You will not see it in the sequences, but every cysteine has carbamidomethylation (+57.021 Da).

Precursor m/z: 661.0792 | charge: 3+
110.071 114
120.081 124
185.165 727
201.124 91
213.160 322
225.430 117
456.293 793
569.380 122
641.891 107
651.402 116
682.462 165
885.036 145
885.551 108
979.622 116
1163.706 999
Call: LVELLLHPSPTVLIPALR
Chance of being right: 90%
PTMs: none
Formula: C94H161N23O23
Calculated mass: 1980.2136 Da
Matched intensity: 89%
From protein: Importin subunit alpha (LOC101253727, A0A3Q7EP54)
Location: 292-309
Species: Solanum lycopersicum
Interpreted peaks:
- y4, 456.293
- y5, 569.380
- y6, 682.462
- y9, 979.622
- y11, 1163.706
- y16(2+), 885.036
- b2, 213.160
- y12-H2O(2+), 641.891
- a2, 185.165
- int(TV), 201.124
- Imm-H, 110.071

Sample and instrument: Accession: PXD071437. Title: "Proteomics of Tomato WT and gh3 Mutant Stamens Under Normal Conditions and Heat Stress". The sample comes from Solanum lycopersicum. Sample details: strain: Micro-Tom; material: stamens from 10 mm floral buds. The peptides come from proteins digested with trypsin. Spectra were acquired on Q Exactive.